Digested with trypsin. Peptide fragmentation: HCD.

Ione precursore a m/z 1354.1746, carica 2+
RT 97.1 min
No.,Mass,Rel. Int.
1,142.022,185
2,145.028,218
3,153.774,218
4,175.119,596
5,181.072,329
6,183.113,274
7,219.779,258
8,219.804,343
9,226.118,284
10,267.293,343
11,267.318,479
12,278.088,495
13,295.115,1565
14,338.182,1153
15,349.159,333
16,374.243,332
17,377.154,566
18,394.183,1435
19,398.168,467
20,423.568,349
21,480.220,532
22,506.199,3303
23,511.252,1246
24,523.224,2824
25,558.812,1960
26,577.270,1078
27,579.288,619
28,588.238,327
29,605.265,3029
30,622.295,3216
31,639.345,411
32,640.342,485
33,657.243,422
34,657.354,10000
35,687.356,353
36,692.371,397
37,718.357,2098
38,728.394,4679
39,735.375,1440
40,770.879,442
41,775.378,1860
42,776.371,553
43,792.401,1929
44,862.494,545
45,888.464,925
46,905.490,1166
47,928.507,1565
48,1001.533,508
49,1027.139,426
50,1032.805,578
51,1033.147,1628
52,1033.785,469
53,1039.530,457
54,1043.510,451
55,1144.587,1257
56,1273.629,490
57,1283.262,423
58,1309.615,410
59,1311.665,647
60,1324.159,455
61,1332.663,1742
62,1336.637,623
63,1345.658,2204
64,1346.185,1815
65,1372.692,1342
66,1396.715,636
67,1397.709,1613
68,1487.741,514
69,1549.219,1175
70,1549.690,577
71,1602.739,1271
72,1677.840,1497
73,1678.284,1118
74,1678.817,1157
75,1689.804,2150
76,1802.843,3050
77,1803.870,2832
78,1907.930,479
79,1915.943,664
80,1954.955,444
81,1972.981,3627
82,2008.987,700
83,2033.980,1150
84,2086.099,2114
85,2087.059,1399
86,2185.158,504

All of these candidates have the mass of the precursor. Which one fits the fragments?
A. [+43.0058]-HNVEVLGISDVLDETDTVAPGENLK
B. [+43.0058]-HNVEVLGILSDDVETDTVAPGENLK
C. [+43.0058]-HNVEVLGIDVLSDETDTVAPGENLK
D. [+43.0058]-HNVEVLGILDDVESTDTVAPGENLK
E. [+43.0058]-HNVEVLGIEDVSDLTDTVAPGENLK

It's B: [+43.0058]-HNVEVLGILSDDVETDTVAPGENLK. Matched b and y ions by option: 18 for A, 22 for B, 18 for C, 18 for D and 18 for E.

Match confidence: confident
Explained peaks:
* 181.07 = b1
* 226.12 = APG internal
* 278.09 = b2-NH3
* 295.12 = b2
* 374.24 = y3
* 377.15 = b3-NH3
* 394.18 = b3
* 398.17 = PGEN internal
* 506.20 = b4-NH3
* 511.25 = PGENL internal
* 523.22 = b4
* 605.27 = b5-NH3
* 622.30 = b5
* 639.35 = y6-H2O
* 640.34 = y6-NH3
* 657.35 = y6
* 718.36 = b6-NH3
* 728.39 = y7
* 735.38 = b6
* 775.38 = b7-NH3
* 792.40 = b7
* 888.46 = b8-NH3
* 905.49 = b8
* 928.51 = y9
* 1001.53 = b9-NH3
* 1144.59 = y11
* 1273.63 = y12
* 1345.66 = parent-NH3²⁺
* 1372.69 = y13
* 1487.74 = y14
* 1602.74 = y15
* 1689.80 = y16
* 1802.84 = y17
* 1915.94 = y18
* 1954.96 = y19-H2O
* 1972.98 = y19
* 2033.98 = b19-NH3
* 2185.16 = y21